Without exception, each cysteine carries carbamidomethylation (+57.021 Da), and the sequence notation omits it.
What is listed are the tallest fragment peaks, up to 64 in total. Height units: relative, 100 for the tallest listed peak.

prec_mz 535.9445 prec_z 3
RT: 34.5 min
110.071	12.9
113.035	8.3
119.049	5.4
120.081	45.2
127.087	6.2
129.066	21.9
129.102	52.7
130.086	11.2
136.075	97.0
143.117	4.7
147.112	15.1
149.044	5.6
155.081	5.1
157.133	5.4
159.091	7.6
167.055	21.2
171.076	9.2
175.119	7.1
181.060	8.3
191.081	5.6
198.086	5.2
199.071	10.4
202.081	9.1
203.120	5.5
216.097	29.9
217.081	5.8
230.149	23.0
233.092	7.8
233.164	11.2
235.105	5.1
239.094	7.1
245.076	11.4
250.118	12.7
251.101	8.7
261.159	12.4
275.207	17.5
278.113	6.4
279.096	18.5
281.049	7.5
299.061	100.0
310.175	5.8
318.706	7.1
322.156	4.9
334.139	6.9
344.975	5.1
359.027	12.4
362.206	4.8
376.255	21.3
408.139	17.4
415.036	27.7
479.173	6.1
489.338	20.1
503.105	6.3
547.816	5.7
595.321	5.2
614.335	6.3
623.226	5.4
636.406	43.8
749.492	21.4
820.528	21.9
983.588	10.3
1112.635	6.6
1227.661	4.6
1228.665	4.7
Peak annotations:
imm(F) 120.081
y1-H2O 129.102
y1-NH3 130.086
imm(Y) 136.075
y1 147.112
b2-H2O 198.086
b2-NH3 199.071
b2 216.097
int(DE-CO) 217.081
int(TK) 230.149
int(IF-CO) 233.164
int(YA) 235.105
int(DE) 245.076
int(NY-CO) 250.118
int(YD-CO) 251.101
int(IF) 261.159
y2 275.207
int(NY) 278.113
int(YD) 279.096
y5++ 318.706
int(FLT) 362.206
y3 376.255
int(YDE) 408.139
int(DEYA) 479.173
y4 489.338
y9-H2O++ 547.816
y10++ 614.335
b5 623.226
y5 636.406
y6 749.492
y7 820.528
y8 983.588
y9 1112.635
y10 1227.661
y10 13C 1228.665
Best candidate: TNYDEYAIFLTKK
Confidence: firm
Elemental formula: C75H112N16O23; Precursor error: +1.9 ppm; Protein match: Protein AMBP (AMBP, P02760); Position in protein: 125-137; Species: Homo sapiens; Observed mass: 1604.812 Da

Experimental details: The sample derives from Homo sapiens. Recorded for this sample: material: urine; clinical group: healthy; extract: protein fraction (ultrafiltration retentate, digested); fraction: fraction 6; method: LC-MS/MS, Q Exactive. Ions fragmented via HCD.